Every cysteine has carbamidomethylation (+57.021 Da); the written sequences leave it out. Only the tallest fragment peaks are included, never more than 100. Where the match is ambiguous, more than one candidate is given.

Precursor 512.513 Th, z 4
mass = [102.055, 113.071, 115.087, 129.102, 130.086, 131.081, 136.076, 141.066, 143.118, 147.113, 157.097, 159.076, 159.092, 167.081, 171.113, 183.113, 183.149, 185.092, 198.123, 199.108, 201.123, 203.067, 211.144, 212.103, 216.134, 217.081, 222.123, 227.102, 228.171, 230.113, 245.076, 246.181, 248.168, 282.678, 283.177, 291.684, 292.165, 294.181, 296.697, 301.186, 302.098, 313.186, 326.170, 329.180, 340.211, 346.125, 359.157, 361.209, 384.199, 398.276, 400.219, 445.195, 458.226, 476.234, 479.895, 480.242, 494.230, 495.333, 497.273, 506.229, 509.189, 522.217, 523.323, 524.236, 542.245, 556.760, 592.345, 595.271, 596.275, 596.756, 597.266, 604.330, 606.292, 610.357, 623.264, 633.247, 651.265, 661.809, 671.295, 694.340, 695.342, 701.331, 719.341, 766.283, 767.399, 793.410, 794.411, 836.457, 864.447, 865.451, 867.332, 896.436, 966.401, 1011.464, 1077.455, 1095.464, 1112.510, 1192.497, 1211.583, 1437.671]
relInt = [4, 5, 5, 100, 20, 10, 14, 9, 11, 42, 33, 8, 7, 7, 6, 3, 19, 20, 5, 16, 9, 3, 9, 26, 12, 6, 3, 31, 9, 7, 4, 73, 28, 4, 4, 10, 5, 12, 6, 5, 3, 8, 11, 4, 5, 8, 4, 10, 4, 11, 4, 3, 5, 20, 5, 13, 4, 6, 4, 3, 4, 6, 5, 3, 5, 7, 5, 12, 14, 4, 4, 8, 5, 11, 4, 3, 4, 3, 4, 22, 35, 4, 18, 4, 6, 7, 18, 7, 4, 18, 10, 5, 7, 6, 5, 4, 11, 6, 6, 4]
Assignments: immonium E 102.055; y1-H2O 129.102; y1-NH3 130.086; immonium Y 136.076; y1 147.113; a2 157.097; b2-H2O 167.081; b2 185.092; y2-H2O 228.171; y2 246.181; PSK internal 313.186; PEV internal 326.170; TDE internal 346.125; KN[Deamidated]D internal 359.157; y3 361.209; y6²⁺ 384.199; b4 400.219; EVTD internal 445.195; y4-H2O 458.226; y4 476.234; y12³⁺ 479.895; b5-NH3 480.242; b5 497.273; y8²⁺ 506.229; TDEY internal 509.189; YKN[Deamidated]D internal 522.217; PSKPL internal 523.323; PEVTD internal 542.245; y9²⁺ 556.760; b6-H2O 592.345; y5 604.330; y10²⁺ 606.292; b6 610.357; y11-H2O²⁺ 661.809; y12²⁺ 719.341; y6 767.399; b8 836.457; y7 896.436; y8 1011.464; y9 1112.510; y10 1211.583; y12 1437.671
Candidate: SPSKPLPEVTDEYKN[Deamidated]DVK (99%)
Modified residues: deamidation on N15
Formula: C90H143N21O33
Monoisotopic mass: 2046.0157 Da
Backbone bonds with an ion: 14 of 17
Neutral mass: 2046.023 Da
Residues whose order the peaks leave open: S1-P2, S3-K4, P7-E8

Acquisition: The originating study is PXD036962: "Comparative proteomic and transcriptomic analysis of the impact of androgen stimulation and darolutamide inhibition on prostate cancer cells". This sample is of Homo sapiens origin. Experimental condition: strain: VCaP; material: prostate cancer cell line. Digestion enzyme: trypsin. Setup: Q Exactive Plus, HCD.